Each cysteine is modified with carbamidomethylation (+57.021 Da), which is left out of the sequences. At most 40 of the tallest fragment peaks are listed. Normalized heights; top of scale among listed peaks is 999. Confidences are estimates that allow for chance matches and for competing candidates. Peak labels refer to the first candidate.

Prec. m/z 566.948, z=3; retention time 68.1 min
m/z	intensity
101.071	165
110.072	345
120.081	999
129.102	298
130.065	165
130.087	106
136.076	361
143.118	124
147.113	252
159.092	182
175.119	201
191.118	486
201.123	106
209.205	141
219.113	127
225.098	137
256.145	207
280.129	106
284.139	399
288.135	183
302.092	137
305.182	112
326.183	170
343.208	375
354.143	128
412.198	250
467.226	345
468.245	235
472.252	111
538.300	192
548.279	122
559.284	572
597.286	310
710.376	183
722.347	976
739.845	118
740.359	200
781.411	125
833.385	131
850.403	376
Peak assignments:
722.35  y6
559.28  y5
284.14  internal-PW
850.40  y7
343.21  y3
136.08  imm Y
110.07  imm H
467.23  b4
412.20  internal-PWQ
256.15  internal-PW-28
175.12  y1
159.09  imm W
326.18  y3-17
101.07  imm Q
225.10  b2
833.39  y7-17
354.14  b3
548.28  b5-18
472.25  y4
Best candidate: HSELVPWQYSEPAR, secure, 99%
PTMs: none | Molecular formula: C77H111N21O23 | Bond coverage: 9 of 13 | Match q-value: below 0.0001

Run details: Organism(s): Arabidopsis thaliana. Tissues homogenized, trypsin digested; full proteome fractionated by hydrophilic strong anion exchange (24 fractions), phosphopeptides IMAC-enriched and basic RP fractionated; native SEC (Superose 6, 80 fractions); DDA on Q Exactive HF. Experimental condition: strain: Columbia-0; genotype: wild type. Digestion protease: trypsin. Instrument = Q Exactive HF; fragmentation = HCD.